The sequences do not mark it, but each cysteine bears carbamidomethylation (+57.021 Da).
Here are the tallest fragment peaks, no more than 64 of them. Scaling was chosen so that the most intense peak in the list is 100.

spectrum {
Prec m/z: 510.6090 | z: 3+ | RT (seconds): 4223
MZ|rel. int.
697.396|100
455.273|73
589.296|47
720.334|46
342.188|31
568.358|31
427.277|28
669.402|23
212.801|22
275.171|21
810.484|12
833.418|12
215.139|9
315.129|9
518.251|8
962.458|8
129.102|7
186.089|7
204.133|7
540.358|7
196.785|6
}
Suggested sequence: RGQLIEIMANEAGK
Confidence in the match: very strong
Next best: n/a
Modified residues: none; Calculated mass: 1528.8032 Da; Bond coverage: 9 of 13; Measured neutral mass: 1528.805 Da; Order not shown by the fragments: R1-Q3, N10-E11, G13-K14
Interpreted peaks:
697.40 b6
455.27 b4
589.30 y6
720.33 y7
342.19 b3
568.36 b5
427.28 a4
669.40 a6
275.17 y3
810.48 b7
833.42 y8
315.13 internal-ANE
518.25 y5
962.46 y9
129.10 y1-H2O
186.09 internal-GQ
204.13 y2
540.36 a5

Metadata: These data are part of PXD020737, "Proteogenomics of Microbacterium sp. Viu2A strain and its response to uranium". Derived from Microbacterium sp. Experimental condition: strain: Viu2A. Protease for the digest: trypsin. The data come from Q Exactive HF.